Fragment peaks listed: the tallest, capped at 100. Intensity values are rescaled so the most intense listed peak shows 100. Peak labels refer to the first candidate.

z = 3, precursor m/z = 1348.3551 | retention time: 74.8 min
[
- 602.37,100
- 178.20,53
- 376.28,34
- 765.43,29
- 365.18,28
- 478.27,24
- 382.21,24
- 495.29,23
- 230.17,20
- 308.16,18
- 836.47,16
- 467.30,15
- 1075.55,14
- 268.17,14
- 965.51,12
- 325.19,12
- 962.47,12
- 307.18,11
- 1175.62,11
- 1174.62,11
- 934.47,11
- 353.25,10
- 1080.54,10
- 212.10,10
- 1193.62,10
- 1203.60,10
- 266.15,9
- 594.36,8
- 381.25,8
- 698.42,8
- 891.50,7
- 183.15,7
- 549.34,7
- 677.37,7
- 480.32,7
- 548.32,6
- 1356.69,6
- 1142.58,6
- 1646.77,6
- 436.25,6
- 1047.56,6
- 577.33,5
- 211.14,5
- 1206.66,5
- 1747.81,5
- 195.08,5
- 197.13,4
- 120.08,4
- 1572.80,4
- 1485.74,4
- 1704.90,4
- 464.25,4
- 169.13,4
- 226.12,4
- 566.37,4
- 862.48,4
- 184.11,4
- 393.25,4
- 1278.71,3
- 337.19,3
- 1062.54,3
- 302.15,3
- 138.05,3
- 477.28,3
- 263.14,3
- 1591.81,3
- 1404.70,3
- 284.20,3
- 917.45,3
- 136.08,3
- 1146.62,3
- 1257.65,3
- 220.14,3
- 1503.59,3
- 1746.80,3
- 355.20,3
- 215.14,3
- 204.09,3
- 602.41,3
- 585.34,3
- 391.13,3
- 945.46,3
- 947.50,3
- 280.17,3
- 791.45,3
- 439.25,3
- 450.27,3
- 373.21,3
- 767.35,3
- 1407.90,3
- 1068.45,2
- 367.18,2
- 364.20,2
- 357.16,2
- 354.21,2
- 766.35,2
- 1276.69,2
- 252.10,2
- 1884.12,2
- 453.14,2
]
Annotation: 376.28 [y1] | 602.37 [y3] | 765.43 [y4] | 836.47 [y5] | 965.51 [y6] | 1080.54 [y7] | 1193.62 [y8] | 1356.69 [y9] | 1485.74 [y10] | 1746.80 [y12] | 212.10 [b2] | 325.19 [b3] | 382.21 [b4] | 495.29 [b5] | 594.36 [b6] | 947.50 [y6-H2O] | 1062.54 [y7-H2O] | 1175.62 [y8-H2O] | 195.08 [b2-NH3] | 307.18 [b3-H2O] | 308.16 [b3-NH3] | 364.20 [b4-H2O] | 365.18 [b4-NH3] | 477.28 [b5-H2O] | 478.27 [b5-NH3] | 577.33 [b6-NH3] | 184.11 [a2] | 354.21 [a4] | 467.30 [a5] | 566.37 [a6] | 169.13 [int VP-CO] | 183.15 [int PL-CO] | 197.13 [int VP] | 211.14 [int PL] | 215.14 [int IT] | 268.17 [int PLG] | 284.20 [int LGL] | 381.25 [int PLGL] | 391.13 [int TC(cam)E] | 439.25 [int PVLE] | 453.14 [int C(cam)EY] | 480.32 [int PLGLV] | 136.08 [imm Y] | 230.17 [tag ion] | 1747.81 [y12 isotope]
Candidate peptides:
1. NPLGLVPVLENSQGHLVTESVITC(cam)EYLDEAYPEK(tmt) [very likely, 90%]
Molecular formula: C177[13C]4H285N42[15N]O59S
Monoisotopic mass: 4042.0448 Da
Explained intensity: 64%
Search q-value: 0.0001
From protein: Glutathione S-transferase omega-1 (Gsto1, O09131)
Position in protein: 67-100
Neutral mass: 4042.043 Da

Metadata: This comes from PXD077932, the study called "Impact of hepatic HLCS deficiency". The analysed material came from Mus musculus. The digest was prepared with trypsin. How were the spectra acquired? On Orbitrap Fusion Lumos, using HCD.